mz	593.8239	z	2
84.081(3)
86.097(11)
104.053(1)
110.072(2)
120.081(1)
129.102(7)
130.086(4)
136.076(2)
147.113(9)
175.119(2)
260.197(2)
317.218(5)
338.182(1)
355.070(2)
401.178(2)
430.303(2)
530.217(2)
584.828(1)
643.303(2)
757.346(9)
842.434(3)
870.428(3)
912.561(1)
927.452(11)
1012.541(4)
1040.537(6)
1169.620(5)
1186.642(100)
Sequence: REDELNIGLK, probability 99%
PTMs: none
Elemental formula: C50H87N15O18
Calculated monoisotopic mass: 1185.6354 Da
Intensity explained: 91%
Backbone bonds with an ion: 7 of 9
Protein match: Protein ELC (ELC, Q9LHG8)
Taxon: Arabidopsis thaliana
Order not fixed by the main ion series: R1-D3
Assigned peaks: 84.081 is immonium K-NH3; 86.097 is immonium L/I; 129.102 is y(1)-H2O; 130.086 is y(1)-NH3; 147.113 is y(1); 260.197 is y(2); 317.218 is y(3); 401.178 is b(3); 430.303 is y(4); 530.217 is b(4); 643.303 is b(5); 757.346 is b(6); 842.434 is a(7); 870.428 is b(7); 927.452 is b(8); 1012.541 is a(9); 1040.537 is b(9); 1186.642 is p

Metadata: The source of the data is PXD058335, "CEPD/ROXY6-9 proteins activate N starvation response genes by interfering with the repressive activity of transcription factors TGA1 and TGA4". organism=Arabidopsis thaliana. Conditions of this sample: strain: Col-0; material: root; treatment: biotin 150 µM, 1 h; extract: streptavidin pull-down of biotinylated proteins. The enzyme used for digestion was trypsin. Source instrument: Q Exactive HF. Fragment peaks have been charge-reduced to 1+ wherever their charge could be determined.